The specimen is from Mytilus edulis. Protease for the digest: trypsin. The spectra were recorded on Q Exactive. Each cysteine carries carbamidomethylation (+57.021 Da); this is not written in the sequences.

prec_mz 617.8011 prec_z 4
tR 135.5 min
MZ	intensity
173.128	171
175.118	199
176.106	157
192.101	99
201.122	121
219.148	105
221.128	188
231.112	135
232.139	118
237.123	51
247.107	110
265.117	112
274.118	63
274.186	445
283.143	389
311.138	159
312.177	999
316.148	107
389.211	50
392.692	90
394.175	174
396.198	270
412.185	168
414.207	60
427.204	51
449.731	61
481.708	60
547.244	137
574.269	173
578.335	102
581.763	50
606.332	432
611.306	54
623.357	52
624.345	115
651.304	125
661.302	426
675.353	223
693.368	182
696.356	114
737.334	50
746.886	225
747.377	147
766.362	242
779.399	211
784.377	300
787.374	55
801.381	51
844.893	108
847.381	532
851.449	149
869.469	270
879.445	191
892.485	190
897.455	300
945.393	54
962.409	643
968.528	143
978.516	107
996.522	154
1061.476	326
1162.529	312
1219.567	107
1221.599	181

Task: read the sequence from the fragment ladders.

Given a precursor m/z of 617.8011 and a charge of 4+, the neutral mass equals 2467.175 Da.

y series, read from the C-terminus, starting from water plus a proton (19.018):
y1 175.118: +156.100 = R
y2 312.177: +137.059 = H
y3 427.204: +115.027 = D
y4 574.269: +147.065 = F
y5 661.302: +87.033 = S
y6 847.381: +186.079 = W
y7 962.409: +115.028 = D
y8 1061.476: +99.067 = V
y9 1162.529: +101.053 = T
Delta mass, final y ion to intact peptide (MH+): 1305.65 = an open gap

The b ladder begins at 1.007 (a proton) and is read from the N-terminus:
b 414.207: +413.200 = an open gap
b 624.345: +210.138 = tentatively L/I + P, order unknown
b 784.377: +160.032 = C(+57.02)
b 897.455: +113.078 = L/I
b 996.522: +99.067 = V

Across the two ladders, b 996.522 to the complement of y 1162.529: 310.14 = tentatively F + Y, order unknown

Partial sequence: <gap 413.200><gap 210.138>CLV<gap 310.14>TVDWSFDHR. L = Leu or Ile.

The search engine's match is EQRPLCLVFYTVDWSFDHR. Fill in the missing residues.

The gap of 413.200 is EQR, calculated 413.202.
The gap of 210.138 is PL, calculated 210.137.
The gap of 310.14 is FY, calculated 310.132.
Its calculated mass is 2467.174 Da, and the precursor gives 2467.175.

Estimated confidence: 0.99
Interpreted peaks: 312.177: y2+, 962.409: y7+, 847.381: y6+, 606.332: b5-H2O+, 661.302: y5+, 283.143: internal FY-CO, 1061.476: y8+, 1162.529: y9+, 897.455: b7+, 784.377: b6+, 396.198: b3-H2O+, 766.362: b6-H2O+, 175.118: y1+, 879.445: b7-H2O+, 394.175: internal FYT-H2O, 574.269: y4+, 173.128: internal TV-CO, 412.185: internal FYT, 311.138: internal FY, 996.522: b8+, 968.528: a8+, 201.122: internal TV, 624.345: b5+, 265.117: internal YT, 247.107: internal YT-H2O, 978.516: b8-H2O+, 316.148: internal TVD, 392.692: b6++, 274.118: internal LC, 414.207: b3+, 481.708: y7++, 945.393: y7-NH3+, 237.123: internal YT-CO, 427.204: y3+, 581.763: y9++